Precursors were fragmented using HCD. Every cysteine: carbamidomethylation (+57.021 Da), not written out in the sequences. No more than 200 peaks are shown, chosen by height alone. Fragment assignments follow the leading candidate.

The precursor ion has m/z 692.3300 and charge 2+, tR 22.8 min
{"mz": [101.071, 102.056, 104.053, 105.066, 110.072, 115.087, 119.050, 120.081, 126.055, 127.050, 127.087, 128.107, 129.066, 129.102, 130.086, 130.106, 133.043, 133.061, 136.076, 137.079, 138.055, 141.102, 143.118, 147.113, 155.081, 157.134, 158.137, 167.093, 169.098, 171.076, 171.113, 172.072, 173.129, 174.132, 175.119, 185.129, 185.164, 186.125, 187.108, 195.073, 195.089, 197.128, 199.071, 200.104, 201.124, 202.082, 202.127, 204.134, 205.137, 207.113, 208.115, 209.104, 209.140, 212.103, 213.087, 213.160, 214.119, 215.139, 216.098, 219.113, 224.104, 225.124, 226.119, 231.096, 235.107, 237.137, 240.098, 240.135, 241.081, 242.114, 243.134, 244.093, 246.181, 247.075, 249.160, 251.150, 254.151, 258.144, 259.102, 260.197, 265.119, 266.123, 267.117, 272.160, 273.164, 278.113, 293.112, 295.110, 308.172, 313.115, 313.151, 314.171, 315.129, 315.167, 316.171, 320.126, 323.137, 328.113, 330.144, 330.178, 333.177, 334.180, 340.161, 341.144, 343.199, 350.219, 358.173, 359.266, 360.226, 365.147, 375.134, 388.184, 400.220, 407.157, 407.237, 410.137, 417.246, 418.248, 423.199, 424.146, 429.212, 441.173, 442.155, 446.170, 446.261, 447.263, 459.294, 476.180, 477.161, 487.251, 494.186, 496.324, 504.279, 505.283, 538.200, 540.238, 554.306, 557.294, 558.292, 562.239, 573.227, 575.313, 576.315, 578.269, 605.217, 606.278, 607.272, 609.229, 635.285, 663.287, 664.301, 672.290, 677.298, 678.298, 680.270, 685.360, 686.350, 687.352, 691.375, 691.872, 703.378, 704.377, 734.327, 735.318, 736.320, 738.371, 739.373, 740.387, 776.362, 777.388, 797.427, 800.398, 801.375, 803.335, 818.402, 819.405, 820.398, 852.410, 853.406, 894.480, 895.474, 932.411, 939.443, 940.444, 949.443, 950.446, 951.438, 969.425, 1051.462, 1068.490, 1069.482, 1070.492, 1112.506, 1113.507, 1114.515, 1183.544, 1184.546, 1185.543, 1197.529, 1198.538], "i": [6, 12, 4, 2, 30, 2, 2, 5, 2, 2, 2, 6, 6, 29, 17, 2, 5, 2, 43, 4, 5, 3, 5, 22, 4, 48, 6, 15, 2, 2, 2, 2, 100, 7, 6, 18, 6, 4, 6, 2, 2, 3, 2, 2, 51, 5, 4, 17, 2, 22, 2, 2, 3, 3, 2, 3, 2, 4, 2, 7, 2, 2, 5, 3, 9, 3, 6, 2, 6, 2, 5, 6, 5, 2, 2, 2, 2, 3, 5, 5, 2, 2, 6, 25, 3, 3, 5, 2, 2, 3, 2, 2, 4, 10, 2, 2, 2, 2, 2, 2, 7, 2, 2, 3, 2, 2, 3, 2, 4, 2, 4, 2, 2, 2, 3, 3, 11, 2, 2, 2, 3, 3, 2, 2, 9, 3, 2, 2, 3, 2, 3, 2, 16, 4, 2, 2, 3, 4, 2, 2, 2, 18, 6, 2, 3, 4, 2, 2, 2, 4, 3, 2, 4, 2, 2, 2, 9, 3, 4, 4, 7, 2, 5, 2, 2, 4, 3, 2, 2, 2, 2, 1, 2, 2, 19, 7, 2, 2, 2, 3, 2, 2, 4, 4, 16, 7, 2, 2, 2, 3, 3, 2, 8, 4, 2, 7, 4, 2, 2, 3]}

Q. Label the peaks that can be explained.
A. 101.071 imm(Q), 104.053 imm(M), 129.102 y1-H2O, 130.086 y1-NH3, 130.106 y1-H2O+i, 136.076 imm(Y), 137.079 imm(Y)+i, 147.113 y1, 157.134 internal-IA-CO, 158.137 internal-IA-CO+i, 172.072 internal-GN, 173.129 a2, 174.132 a2+i, 185.129 internal-IA, 186.125 internal-NV-CO, 200.104 internal-QA, 201.124 b2, 202.127 b2+i, 207.113 internal-AY-CO, 208.115 internal-AY-CO+i, 214.119 internal-NV, 216.098 internal-ASG, 235.107 internal-AY, 244.093 internal-DQ, 246.181 y2, 247.075 internal-MD, 254.151 b3-H2O, 259.102 internal-SGN, 267.117 internal-YM-CO, 272.160 b3, 273.164 b3+i, 295.110 internal-YM, 315.129 internal-DQA, 330.144 internal-ASGN, 343.199 y3-NH3, 358.173 internal-SGNV, 360.226 y3, 375.134 internal-MDQ, 400.220 y4-NH3, 410.137 internal-YMD, 417.246 y4, 418.248 y4+i, 446.170 internal-MDQA, 487.251 y5-NH3, 504.279 y5, 505.283 y5+i, 538.200 internal-YMDQ, 575.313 y6, 576.315 y6+i, 663.287 b6-H2O, 685.360 y7-H2O, 686.350 y7-NH3, 687.352 y7-NH3+i, 703.378 y7, 704.377 y7+i, 800.398 y8-H2O, 801.375 y8-NH3, 818.402 y8, 819.405 y8+i, 932.411 y9-NH3, 949.443 y9, 950.446 y9+i, 1112.506 y10, 1113.507 y10+i, 1114.515 y10+2i, 1183.544 y11, 1184.546 y11+i, 1185.543 y11+2i

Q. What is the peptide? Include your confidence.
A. SIAYMDQASGNVK (firm, 99%)

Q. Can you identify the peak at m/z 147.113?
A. m/z 147.113: y1, the last residue (K), charge 1+.